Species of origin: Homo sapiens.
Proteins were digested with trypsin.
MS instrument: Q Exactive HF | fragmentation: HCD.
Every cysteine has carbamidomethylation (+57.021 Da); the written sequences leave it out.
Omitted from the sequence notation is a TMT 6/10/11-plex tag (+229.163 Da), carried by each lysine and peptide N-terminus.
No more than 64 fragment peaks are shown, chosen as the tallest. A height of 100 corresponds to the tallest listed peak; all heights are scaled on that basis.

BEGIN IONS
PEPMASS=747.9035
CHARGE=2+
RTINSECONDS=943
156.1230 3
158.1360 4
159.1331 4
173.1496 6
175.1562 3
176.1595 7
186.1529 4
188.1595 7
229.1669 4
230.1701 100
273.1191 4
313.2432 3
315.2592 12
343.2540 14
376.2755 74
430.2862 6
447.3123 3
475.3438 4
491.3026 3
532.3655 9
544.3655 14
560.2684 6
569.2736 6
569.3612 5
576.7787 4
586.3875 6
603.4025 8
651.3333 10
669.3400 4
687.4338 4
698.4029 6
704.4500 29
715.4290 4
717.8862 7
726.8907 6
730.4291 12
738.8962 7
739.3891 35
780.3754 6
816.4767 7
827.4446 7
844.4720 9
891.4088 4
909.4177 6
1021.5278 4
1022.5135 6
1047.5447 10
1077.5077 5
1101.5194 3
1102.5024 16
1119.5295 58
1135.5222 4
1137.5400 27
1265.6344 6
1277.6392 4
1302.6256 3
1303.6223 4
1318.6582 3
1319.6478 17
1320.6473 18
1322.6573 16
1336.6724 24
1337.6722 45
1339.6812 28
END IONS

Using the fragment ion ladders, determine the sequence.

Since the precursor at m/z 747.9035 has charge 2+, its neutral mass is 1493.792 Da.

y ladder from the C-terminus, baseline water + proton = 19.018:
y1 376.2755: +357.2577 = K(+229.16)
y2 491.3026: +115.0271 = D
y3 651.3333: +160.0307 = C(+57.02)
y4 780.3754: +129.0421 = E
y5 909.4177: +129.0423 = E
Last y -> MH+ (whole peptide): 585.38 = an unread stretch

Start at 1.007 (a proton) and follow the b series from the N-terminus:
b1 343.2540: +342.2467 = L/I with the terminal +229.16
b2 430.2862: +87.0322 = S
b3 586.3875: +156.1013 = R
b4 715.4290: +129.0415 = E
b5 844.4720: +129.0430 = E
b7 1119.5295: +275.0575 = a gap, perhaps C(+57.02) + D
Mass difference, last b ion to MH+ minus H2O: 357.26 = K(+229.16)

The matching peptide is ISREECDK; 1493.791 Da is its calculated mass. Caveat: nothing in these steps tells L from I.

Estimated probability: 0.99
Interpreted peaks:
ion	m/z
cleaved tag	230.1701
a1+	315.2592
b1+	343.2540
y1+	376.2755
b2+	430.2862
y2+	491.3026
b7++	560.2684
b3-NH3+	569.3612
y7++	576.7787
b3+	586.3875
y3+	651.3333
a4+	687.4338
b4-NH3+	698.4029
b4+	715.4290
prec-H2O++	738.8962
prec-NH3++	739.3891
y4+	780.3754
a5+	816.4767
b5-NH3+	827.4446
b5+	844.4720
y5-H2O+	891.4088
y5+	909.4177
b7-H2O+	1101.5194
b7-NH3+	1102.5024
b7+	1119.5295
y7-NH3+	1135.5222